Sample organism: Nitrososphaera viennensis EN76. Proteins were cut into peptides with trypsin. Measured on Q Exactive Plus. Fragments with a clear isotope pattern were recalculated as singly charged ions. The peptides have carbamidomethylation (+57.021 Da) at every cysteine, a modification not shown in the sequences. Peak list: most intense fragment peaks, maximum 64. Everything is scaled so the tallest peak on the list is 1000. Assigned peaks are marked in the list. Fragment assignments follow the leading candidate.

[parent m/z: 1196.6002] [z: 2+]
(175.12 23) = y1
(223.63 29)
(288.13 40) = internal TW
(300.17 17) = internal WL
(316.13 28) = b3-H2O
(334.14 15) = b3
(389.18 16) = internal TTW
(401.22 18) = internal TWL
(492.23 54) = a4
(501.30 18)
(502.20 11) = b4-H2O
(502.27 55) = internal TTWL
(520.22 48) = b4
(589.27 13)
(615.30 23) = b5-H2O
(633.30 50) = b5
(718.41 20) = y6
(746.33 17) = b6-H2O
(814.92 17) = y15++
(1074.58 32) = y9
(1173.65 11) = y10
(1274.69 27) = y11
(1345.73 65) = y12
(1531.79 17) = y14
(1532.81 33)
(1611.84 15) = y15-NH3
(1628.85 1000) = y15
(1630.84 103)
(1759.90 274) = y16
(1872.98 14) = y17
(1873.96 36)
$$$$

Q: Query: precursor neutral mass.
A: The calculation (m/z − 1.00728) × 2 returns 2391.186 Da.

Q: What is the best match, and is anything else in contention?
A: MTTWLMPGEATVENLSTEIIR, firm, 99%